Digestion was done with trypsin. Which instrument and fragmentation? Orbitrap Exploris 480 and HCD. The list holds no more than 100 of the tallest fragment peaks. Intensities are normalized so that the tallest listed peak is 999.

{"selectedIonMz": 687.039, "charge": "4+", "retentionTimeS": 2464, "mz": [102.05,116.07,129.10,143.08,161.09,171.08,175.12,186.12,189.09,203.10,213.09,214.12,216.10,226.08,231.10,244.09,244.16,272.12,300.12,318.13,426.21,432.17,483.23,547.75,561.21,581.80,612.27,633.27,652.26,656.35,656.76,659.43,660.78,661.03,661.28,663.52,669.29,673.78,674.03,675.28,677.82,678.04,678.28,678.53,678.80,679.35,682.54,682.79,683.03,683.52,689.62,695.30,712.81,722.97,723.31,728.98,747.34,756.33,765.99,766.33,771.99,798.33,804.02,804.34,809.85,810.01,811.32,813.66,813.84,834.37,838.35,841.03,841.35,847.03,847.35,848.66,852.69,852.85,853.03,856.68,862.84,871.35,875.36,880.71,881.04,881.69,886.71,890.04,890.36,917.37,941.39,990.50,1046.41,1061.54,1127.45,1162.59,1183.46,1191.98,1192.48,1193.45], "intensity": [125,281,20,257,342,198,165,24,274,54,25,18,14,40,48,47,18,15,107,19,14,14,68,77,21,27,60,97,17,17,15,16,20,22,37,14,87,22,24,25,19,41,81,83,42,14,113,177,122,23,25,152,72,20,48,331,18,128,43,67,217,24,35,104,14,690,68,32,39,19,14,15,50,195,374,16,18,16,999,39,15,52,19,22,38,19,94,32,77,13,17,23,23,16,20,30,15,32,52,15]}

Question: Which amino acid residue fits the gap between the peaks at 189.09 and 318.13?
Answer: gap=129.04; residue=glutamate (E); residue mass=129.04

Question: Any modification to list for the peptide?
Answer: The answer is no.

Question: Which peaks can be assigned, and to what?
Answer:
102.05: Imm-E
161.09: a2
171.08: b2-H2O
175.12: y1
189.09: b2
203.10: internal TE-CO
213.09: internal TE-H2O
216.10: internal EN-CO
226.08: internal EN-H2O
231.10: internal TE
244.09: internal EN
300.12: b3-H2O
318.13: b3
426.21: y7++
432.17: b4
483.23: y8++
547.75: y9++
561.21: b5
612.27: y10++
633.27: y16+++
652.26: b11-H2O++
660.78: y11-NH3++
669.29: y11++
682.54: parent-H2O++++
682.79: parent-NH3++++
683.03: parent-NH3++++ M+1
695.30: y17+++
712.81: y12++
728.98: y18+++
756.33: y13++
771.99: y19+++
810.01: y20+++
813.84: y14++
853.03: y21+++
862.84: y15-NH3++
871.35: y15++
886.71: y22+++

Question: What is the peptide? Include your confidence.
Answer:
1. STENETWRDDSSNEENSGNRFDR (99%)

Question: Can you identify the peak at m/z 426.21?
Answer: What appears at m/z 426.21 is y7++, namely the last 7 residues (SGNRFDR), charge 2+.

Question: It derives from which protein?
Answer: Pseudouridine synthase (DW712_20240, A0A414L2P1, Bacteroides intestinalis), residues 2 to 24; number of other genes with the same peptide: 4.

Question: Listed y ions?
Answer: y1, y7, y8, y9, y10, y11, y12, y13, y14, y15, y16, y17, y18, y19, y20, y21 and y22.